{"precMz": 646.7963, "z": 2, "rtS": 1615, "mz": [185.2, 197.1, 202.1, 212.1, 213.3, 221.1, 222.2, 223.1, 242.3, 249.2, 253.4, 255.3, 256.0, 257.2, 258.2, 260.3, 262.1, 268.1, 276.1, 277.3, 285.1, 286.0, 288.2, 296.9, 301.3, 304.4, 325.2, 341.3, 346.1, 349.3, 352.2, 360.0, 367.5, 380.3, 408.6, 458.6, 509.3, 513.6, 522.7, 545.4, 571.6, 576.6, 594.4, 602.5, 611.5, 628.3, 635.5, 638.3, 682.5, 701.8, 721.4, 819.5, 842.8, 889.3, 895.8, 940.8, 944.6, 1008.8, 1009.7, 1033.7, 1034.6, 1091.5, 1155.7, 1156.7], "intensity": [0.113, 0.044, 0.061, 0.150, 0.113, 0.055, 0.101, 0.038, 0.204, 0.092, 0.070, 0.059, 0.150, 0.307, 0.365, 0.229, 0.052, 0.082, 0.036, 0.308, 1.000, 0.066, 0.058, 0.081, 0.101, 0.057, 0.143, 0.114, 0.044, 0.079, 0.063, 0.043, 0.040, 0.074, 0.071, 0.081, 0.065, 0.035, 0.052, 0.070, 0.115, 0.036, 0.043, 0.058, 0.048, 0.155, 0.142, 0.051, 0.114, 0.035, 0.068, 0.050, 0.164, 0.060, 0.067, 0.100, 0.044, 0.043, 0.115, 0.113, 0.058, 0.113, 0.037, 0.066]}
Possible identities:
  HFIDEEM[Oxidation]DIK (confidence 98%)
Modifications: oxidation on M7; Calculated mass: 1291.5755 Da; Mass error: +2.0 ppm; Cleavages seen: 3 of 9; Protein match: Ubiquitin thioesterase OTUB2 (Otub2, Q9CQX0); Residues: 152-161; Taxon: Mus musculus
Peak assignments: 285.1 b2, 257.2 a2, 260.3 y2, 242.3 y2-H2O, 380.3 b3-H2O, 1155.7 y9

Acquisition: Sampled organism(s): Mus musculus. The proteins underwent trypsin digestion. Data were collected with CID fragmentation on LTQ Orbitrap Elite. MS2 resolution: low (0.5 m/z tolerance).